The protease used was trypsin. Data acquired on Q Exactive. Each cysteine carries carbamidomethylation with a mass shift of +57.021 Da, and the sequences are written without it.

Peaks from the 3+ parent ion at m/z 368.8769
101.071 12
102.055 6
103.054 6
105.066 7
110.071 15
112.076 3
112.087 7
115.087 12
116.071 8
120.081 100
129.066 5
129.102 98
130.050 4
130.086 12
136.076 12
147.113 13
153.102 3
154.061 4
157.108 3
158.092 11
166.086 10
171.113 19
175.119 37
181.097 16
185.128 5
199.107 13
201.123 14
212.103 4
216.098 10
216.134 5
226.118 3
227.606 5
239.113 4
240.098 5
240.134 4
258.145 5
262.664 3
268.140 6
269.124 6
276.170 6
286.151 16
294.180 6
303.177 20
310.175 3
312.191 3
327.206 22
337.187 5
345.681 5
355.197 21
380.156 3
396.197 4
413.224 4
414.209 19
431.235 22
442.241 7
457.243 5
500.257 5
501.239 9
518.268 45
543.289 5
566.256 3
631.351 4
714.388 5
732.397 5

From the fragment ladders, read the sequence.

The precursor at m/z 368.8769, charge 3+, has a neutral mass of 1103.609 Da.

y series, read from the C-terminus, beginning at water plus a proton (19.018):
y1 175.119: +156.101 = R
y2 303.177: +128.058 = Q
y3 431.235: +128.058 = Q
y4 518.268: +87.033 = S
y5 631.351: +113.083 = L/I
y6 732.397: +101.046 = T
From the last y ion to the intact peptide (MH+): 372.22 = a gap (residues unknown)

The steps fix <372.22>TLSQQR, where a mass stands for residues that they leave open. Each L may be isoleucine.

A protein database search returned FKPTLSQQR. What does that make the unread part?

FKP accounts for the 372.22 gap (calc. 372.216).
The peptide's calculated mass is 1103.609 Da.

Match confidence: 98%
Annotation: y1 +R 175.119, y2 +Q 303.177, y3 +Q 431.235, y4 +S 518.268, y5 +L 631.351, y6 +T 732.397, b2 +FK 276.170, b5²⁺ +PTL 294.180, y1-H2O 157.108, y1-NH3 158.092, y2-NH3 286.151, y3-H2O 413.224, y3-NH3 414.209, y4-H2O 500.257, y4-NH3 501.239, y6-H2O 714.388, b4-NH3 457.243, PT-CO internal 171.113, PT-H2O internal 181.097, PT internal 199.107, LS internal 201.123, SQ internal 216.098, PTL internal 312.191, imm. Q 101.071, imm. R-NH3 112.087, imm. F 120.081